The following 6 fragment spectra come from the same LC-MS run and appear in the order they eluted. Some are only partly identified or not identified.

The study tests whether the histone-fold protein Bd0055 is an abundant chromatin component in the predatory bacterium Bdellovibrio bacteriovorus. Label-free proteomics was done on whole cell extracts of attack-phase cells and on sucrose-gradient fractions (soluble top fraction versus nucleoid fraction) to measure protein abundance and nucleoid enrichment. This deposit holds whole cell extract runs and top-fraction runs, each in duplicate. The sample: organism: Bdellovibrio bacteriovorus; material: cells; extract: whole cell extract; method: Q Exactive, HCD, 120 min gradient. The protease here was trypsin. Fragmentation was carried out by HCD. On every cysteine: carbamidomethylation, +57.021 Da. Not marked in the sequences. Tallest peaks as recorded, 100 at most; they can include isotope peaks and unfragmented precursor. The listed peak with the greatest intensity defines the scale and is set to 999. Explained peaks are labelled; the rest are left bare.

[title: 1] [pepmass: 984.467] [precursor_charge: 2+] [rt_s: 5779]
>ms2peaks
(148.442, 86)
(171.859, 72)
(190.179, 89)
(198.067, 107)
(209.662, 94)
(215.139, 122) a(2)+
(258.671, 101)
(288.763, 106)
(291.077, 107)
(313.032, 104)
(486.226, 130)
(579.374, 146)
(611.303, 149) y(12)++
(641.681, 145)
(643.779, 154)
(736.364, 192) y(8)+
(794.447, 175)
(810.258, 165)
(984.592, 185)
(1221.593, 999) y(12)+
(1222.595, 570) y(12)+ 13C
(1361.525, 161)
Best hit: EILDQM(+15.99)PPYQGGGSMISK via the M+1 peak (uncertain)

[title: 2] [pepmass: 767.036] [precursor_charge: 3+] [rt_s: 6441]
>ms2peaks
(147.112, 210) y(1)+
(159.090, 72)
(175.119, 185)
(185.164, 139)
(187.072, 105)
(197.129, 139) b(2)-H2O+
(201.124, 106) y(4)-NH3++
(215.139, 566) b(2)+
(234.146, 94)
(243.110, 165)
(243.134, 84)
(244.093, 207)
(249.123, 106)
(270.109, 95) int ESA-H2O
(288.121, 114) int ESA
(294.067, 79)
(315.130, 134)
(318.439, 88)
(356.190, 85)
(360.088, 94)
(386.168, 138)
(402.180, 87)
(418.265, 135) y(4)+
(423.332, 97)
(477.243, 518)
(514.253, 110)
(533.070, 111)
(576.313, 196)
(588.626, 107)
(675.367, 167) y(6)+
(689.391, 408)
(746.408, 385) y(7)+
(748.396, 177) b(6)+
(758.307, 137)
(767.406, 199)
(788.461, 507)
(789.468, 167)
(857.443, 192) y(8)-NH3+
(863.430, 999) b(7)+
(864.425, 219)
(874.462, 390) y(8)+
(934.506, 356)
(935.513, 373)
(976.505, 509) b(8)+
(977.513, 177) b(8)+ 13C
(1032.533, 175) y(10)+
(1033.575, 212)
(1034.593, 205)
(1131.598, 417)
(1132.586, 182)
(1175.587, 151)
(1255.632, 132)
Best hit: TLRDYVDICESAQAEQASLK via the M+2 peak (probable)
Molecular formula: C96H157N27O36S | Matched intensity: 41% | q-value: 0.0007

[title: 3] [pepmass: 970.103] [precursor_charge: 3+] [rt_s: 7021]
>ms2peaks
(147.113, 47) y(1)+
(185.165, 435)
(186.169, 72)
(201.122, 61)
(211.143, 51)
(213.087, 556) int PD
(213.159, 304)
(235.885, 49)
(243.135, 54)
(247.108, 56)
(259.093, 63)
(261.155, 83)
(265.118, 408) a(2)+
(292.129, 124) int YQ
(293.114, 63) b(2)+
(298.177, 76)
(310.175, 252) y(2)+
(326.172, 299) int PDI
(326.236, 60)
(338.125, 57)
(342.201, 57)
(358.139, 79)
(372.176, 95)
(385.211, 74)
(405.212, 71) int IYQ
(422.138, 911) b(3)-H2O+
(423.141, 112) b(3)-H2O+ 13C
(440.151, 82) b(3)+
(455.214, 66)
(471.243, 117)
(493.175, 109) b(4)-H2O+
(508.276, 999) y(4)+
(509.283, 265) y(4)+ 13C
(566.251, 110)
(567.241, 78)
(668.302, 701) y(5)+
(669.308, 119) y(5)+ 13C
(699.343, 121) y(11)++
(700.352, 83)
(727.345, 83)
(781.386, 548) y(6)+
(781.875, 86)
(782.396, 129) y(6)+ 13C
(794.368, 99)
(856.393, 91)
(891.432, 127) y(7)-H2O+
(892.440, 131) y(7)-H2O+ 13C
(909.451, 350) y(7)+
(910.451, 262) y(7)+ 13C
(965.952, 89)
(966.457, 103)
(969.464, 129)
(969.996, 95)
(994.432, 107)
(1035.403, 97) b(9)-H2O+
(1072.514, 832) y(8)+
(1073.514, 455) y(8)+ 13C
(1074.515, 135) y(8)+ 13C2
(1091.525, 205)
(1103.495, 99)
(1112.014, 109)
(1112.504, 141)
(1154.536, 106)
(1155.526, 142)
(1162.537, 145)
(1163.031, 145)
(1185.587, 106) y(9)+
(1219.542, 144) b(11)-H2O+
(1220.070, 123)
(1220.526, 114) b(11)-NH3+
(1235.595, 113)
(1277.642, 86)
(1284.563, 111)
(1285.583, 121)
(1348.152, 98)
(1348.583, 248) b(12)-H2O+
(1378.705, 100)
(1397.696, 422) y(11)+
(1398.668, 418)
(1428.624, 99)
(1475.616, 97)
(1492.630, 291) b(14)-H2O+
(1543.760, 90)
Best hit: EYM(+15.99)AGNFSHLAEGSPDIYQLCPTYK via the M+1 peak (probable)
Molecular formula: C129H187N31O42S2 | Matched intensity: 63% | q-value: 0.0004

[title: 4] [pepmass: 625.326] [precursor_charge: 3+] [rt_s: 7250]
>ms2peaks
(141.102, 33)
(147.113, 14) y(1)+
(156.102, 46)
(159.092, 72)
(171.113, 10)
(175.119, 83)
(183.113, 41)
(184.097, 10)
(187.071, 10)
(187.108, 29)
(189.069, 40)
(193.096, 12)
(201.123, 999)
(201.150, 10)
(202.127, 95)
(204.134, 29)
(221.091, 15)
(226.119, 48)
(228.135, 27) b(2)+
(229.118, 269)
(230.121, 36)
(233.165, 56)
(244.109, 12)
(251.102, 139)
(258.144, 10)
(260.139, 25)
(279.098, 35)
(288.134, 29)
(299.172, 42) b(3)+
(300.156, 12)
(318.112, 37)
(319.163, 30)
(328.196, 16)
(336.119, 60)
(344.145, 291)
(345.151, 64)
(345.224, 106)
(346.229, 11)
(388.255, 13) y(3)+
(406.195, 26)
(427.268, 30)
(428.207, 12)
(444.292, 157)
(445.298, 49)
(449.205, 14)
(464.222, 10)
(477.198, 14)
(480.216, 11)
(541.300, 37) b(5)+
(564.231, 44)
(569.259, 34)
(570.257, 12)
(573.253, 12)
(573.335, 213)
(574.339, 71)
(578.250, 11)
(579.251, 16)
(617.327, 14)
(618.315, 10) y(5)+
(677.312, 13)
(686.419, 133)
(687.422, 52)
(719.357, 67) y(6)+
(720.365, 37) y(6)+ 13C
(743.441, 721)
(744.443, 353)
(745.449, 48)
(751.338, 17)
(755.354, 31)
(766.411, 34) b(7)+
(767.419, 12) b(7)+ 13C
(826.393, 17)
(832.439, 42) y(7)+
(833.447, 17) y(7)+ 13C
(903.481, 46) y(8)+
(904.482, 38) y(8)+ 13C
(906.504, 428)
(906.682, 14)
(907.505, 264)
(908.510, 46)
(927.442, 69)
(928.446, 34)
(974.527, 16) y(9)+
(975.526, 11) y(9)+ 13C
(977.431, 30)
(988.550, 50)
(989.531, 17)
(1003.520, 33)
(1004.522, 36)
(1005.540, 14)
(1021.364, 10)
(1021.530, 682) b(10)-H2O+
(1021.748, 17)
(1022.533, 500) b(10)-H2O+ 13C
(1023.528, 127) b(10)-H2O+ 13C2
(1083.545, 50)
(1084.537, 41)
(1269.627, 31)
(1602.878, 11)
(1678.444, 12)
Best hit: INALEPQMAALTDDQLK via the M+3 peak (secure)
Molecular formula: C80H135N21O28S | Matched intensity: 22% | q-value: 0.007

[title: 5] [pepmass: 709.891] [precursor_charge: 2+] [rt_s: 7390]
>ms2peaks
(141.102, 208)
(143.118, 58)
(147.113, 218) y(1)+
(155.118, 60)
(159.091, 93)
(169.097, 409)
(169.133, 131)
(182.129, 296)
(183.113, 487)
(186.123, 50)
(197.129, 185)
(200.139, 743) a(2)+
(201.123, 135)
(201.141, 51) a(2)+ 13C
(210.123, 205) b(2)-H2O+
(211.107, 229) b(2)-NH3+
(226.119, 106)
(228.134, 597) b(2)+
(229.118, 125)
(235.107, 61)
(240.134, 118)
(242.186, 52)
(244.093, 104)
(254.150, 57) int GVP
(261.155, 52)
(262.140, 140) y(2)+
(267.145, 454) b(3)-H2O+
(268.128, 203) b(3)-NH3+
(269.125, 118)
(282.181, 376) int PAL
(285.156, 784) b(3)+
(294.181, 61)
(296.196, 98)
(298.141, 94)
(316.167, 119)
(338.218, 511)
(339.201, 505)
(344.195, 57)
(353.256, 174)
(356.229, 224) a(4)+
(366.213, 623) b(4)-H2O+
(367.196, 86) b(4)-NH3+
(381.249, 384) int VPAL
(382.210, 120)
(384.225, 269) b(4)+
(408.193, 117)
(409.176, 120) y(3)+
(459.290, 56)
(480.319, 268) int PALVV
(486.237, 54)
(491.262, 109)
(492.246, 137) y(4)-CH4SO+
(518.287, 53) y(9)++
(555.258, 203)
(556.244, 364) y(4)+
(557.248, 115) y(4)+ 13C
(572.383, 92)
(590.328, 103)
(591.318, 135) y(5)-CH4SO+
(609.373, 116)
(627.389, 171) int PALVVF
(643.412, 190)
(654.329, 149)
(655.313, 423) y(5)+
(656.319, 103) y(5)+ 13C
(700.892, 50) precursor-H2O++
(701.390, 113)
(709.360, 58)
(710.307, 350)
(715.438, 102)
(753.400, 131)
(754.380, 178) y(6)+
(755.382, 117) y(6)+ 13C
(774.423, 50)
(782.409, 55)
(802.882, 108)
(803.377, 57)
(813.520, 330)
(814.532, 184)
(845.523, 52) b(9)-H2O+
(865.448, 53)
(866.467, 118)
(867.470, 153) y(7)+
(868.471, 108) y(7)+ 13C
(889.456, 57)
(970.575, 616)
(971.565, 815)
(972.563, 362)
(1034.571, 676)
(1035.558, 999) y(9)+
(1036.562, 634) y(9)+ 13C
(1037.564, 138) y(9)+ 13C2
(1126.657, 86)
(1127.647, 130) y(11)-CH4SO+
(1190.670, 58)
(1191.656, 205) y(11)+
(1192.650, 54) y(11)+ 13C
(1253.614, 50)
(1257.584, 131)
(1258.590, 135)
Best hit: QVGVPALVVFM(+15.99)N(+0.98)K (secure)
Molecular formula: C65H107N15O18S | Matched intensity: 50% | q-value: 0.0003

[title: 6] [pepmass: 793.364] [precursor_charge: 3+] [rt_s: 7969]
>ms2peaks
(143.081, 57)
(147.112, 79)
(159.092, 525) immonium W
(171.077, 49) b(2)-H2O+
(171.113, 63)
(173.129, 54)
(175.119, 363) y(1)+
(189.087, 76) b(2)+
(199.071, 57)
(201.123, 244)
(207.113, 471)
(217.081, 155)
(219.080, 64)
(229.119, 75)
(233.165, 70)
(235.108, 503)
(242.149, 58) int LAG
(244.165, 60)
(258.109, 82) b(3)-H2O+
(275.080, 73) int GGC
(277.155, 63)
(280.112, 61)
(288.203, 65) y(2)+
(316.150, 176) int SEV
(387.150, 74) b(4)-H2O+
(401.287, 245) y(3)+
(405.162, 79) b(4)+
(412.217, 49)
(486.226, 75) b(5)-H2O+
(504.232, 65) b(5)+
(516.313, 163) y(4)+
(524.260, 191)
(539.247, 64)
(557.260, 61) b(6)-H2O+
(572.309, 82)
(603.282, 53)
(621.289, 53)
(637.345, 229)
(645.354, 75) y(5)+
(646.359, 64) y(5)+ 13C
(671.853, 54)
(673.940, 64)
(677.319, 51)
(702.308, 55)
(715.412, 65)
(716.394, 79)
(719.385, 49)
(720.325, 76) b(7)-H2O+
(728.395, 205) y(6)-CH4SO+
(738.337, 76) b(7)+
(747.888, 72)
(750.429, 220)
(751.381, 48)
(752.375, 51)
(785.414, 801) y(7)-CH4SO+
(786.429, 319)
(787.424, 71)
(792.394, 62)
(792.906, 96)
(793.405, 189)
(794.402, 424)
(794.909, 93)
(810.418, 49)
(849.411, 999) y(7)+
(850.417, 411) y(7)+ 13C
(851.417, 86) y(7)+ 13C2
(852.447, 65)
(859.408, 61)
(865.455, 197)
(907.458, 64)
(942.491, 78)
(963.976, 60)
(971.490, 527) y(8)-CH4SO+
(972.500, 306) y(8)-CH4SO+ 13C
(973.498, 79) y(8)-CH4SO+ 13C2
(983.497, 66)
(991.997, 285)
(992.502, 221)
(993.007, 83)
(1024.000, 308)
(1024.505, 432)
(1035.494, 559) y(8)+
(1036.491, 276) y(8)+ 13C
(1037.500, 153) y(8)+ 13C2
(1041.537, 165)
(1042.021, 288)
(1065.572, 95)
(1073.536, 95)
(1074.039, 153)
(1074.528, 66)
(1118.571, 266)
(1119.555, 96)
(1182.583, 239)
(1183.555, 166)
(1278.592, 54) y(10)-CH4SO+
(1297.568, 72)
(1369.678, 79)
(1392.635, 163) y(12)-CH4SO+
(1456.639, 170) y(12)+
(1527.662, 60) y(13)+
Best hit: STSEVAYLAGGCFWGM(+15.99)EDLLR (secure)
Molecular formula: C104H156N26O34S2 | Matched intensity: 46% | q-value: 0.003